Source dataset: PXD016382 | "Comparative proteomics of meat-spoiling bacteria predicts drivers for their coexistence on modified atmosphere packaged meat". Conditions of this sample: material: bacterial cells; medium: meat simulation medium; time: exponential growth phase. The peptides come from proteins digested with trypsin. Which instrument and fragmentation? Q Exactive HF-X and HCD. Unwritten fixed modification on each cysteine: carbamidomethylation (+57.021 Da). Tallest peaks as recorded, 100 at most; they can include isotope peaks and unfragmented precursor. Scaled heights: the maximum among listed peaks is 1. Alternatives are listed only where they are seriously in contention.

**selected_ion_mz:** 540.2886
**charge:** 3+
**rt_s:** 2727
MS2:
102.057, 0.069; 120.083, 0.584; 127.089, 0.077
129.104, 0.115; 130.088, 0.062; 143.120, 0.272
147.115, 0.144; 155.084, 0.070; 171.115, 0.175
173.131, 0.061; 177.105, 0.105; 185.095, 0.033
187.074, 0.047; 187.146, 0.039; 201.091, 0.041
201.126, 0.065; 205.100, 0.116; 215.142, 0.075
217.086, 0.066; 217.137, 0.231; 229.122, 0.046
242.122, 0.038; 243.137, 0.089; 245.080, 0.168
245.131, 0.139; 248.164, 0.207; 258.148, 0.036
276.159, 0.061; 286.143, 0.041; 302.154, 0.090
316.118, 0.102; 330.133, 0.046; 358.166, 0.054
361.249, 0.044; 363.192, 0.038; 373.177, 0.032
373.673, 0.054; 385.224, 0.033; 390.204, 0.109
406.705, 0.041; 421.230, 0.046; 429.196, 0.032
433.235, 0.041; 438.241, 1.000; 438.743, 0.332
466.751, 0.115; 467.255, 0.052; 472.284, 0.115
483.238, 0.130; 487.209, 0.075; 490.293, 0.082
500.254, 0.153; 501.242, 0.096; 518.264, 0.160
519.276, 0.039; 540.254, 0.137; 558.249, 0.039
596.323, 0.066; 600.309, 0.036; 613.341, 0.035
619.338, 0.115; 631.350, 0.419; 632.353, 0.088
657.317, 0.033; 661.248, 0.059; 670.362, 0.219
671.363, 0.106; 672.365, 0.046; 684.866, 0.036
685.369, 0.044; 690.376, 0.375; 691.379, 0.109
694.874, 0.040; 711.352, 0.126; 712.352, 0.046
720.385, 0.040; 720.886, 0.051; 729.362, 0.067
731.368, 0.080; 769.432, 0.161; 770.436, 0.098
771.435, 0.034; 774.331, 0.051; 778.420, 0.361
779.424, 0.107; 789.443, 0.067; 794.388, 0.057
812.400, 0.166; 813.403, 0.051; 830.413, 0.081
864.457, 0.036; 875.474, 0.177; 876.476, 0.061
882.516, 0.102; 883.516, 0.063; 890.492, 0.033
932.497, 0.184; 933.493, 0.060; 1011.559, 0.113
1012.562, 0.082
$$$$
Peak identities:
- 147.12: y1
- 248.16: y2
- 361.25: y3
- 490.29: y4
- 619.34: y5
- 690.38: y6
- 789.44: y7
- 890.49: y8
- 729.36: b6
- 830.41: b7
- 129.10: y1-H2O
- 130.09: y1-NH3
- 472.28: y4-H2O
- 483.24: b4-H2O
- 242.12: b4-H2O²⁺
- 596.32: b5-H2O
- 711.35: b6-H2O
- 812.40: b7-H2O
- 406.71: b7-H2O²⁺
- 102.06: a1
- 330.13: int AEE
- 385.22: int RID
- 691.38: y6 13C
- 712.35: b6-H2O 13C
- 813.40: b7-H2O 13C
Putative IDs: {"ETNRIDTVAEELTK": "near certain"}
Formula: C67H115N19O27 | Error: +14.2 ppm | Share of listed intensity explained: 22% | Neutral mass: 1617.844 Da | Residues the ladder does not order: E1-D6